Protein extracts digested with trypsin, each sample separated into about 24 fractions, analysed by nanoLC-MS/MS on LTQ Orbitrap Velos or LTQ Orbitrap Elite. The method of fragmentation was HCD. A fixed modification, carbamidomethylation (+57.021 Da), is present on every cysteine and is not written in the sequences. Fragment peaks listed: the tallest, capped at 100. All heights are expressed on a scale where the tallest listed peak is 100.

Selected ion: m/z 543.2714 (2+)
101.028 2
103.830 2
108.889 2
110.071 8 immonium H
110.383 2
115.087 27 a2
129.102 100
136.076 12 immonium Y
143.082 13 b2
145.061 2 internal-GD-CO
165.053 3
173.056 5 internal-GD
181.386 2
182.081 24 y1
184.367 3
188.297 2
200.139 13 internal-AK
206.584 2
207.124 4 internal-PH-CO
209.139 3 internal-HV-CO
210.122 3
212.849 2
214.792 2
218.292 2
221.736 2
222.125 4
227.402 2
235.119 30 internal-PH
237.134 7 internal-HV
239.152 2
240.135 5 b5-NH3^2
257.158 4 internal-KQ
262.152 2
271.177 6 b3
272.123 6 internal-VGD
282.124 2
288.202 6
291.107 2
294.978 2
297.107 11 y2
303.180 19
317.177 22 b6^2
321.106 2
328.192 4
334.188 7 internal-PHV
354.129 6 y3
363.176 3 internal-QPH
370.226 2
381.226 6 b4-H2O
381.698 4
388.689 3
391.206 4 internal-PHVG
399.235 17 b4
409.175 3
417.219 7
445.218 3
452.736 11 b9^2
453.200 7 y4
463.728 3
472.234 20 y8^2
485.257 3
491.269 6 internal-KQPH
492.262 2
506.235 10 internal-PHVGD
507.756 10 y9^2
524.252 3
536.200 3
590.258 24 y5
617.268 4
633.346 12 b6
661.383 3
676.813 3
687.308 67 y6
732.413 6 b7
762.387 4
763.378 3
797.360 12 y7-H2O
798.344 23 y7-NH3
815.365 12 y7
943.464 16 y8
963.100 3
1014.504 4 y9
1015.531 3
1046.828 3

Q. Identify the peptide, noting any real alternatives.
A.
  AAKQPHVGDY, confident

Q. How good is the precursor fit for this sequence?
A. The calculated m/z equals 543.2724; accordingly, the error equals -1.8 ppm.

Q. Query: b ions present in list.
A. b2, b3, b4, b6, b7 and b9.

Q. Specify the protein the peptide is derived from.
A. Proteasome activator complex subunit 1 (PSME1, Q06323), residues 188 to 197.